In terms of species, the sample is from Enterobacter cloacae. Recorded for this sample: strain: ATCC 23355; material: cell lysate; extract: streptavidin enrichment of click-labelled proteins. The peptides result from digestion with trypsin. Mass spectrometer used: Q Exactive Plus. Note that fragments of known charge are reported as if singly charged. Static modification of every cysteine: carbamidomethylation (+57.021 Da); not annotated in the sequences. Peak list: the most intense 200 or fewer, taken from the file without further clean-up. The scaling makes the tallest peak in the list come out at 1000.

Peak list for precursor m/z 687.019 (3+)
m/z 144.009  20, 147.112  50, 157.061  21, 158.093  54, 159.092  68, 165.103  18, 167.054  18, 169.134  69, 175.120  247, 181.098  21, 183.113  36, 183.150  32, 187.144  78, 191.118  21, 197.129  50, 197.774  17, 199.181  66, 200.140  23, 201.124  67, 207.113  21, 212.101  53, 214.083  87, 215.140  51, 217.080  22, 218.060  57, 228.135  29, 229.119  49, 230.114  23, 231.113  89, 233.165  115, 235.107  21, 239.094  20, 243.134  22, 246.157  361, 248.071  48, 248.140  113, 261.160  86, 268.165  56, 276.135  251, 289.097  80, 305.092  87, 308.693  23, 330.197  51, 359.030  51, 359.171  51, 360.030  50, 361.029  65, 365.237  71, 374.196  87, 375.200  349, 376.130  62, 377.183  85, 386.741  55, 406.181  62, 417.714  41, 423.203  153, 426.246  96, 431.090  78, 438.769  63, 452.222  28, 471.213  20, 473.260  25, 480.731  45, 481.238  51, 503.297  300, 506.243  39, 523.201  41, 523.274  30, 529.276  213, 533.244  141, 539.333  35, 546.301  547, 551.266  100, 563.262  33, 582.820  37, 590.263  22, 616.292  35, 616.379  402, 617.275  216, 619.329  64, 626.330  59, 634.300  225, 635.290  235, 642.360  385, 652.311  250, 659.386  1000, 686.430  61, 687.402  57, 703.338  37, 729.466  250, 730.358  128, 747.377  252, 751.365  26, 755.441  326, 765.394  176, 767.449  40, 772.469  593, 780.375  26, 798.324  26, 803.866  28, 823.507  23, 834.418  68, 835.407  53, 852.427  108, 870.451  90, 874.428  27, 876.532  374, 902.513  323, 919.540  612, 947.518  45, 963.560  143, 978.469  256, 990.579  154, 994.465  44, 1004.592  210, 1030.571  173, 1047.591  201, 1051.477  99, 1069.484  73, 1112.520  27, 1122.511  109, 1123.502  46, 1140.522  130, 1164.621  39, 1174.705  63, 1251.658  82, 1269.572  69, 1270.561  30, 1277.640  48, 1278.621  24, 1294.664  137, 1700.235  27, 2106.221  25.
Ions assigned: y1-NH3 at 158.093, y1 at 175.120, int IS-H2O at 183.113, int TI-CO at 187.144, int TI-H2O at 197.129, int IS at 201.124, int TI at 215.140, int CG at 218.060, int QT at 230.114, int FL-CO at 233.165, y2 at 246.157, int SC at 248.071, a2 at 248.140, int FL at 261.160, b2 at 276.135, int CGA at 289.097, int SCG at 305.092, y5²⁺ at 330.197, int FQT-H2O at 359.171, y3 at 375.200, int SCGA at 376.130, int FQT at 377.183, y6²⁺ at 386.741, b3-NH3 at 406.181, b3 at 423.203, y4-NH3 at 529.276, y4 at 546.301, b4 at 551.266, b5-H2O at 634.300, b5-NH3 at 635.290, y5-NH3 at 642.360, b5 at 652.311, y5 at 659.386, b6-H2O at 747.377, y6-NH3 at 755.441, b6 at 765.394, y6 at 772.469, b7-H2O at 834.418, b7-NH3 at 835.407, b7 at 852.427, y7-NH3 at 902.513, y7 at 919.540, y8 at 990.579, y9-NH3 at 1030.571, y9 at 1047.591, b9-H2O at 1051.477, b9 at 1069.484, a10 at 1112.520, b10-H2O at 1122.511, b10 at 1140.522, b11-H2O at 1269.572, y11-NH3 at 1277.640, y11 at 1294.664
Ranked matches:
1) QFFQTISCGAFLLK[Carbamyl]EAR: strong, 90%
PTMs: carbamylation on K14
Molecular formula: C93H143N25O26S
Theoretical neutral mass: 2058.0357 Da
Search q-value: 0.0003
Measured neutral mass: 2058.035 Da